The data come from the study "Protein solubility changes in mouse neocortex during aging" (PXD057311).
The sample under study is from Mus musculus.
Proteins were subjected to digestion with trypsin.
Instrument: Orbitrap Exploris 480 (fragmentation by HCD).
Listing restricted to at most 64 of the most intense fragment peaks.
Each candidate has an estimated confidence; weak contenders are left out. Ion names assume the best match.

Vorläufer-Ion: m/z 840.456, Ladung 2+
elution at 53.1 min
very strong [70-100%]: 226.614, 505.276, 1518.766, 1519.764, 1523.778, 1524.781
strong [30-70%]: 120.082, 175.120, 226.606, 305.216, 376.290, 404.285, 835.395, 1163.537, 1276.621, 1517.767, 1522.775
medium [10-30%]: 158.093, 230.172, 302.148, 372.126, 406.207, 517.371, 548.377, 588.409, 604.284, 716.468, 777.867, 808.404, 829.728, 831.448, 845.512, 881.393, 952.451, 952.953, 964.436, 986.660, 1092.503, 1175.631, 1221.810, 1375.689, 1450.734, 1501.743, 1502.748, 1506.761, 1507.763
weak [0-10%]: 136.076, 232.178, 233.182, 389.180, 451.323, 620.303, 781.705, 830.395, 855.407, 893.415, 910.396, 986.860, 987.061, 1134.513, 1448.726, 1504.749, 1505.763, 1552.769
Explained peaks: y1-NH3 at 158.093 | y1 at 175.120 | y3-NH3 at 302.148 | cleaved tag at 305.216 | a1 at 376.290 | y4-NH3 at 389.180 | b1 at 404.285 | y4 at 406.207 | y5 at 505.276 | b2 at 517.371 | b3 at 588.409 | y6 at 620.303 | b4 at 716.468 | parent-H2O(2+) at 831.448 | y8 at 835.395 | b5 at 845.512 | y9 at 964.436 | y10 at 1092.503 | y11 at 1163.537 | b8 at 1175.631 | y12 at 1276.621
Best candidate: [+304.2071]-VLAQESQDVSGSR
Chance of being right: 99%
Formula: C63[13C]7H119N19[15N]2O26
Share of listed intensity explained: 37%
Source protein: Cyclin-dependent kinase inhibitor 1B (Cdkn1b, P46414)
Location: 101-113
Organism: Mus musculus
Stretches of unproven order: S6-Q7, S10-S12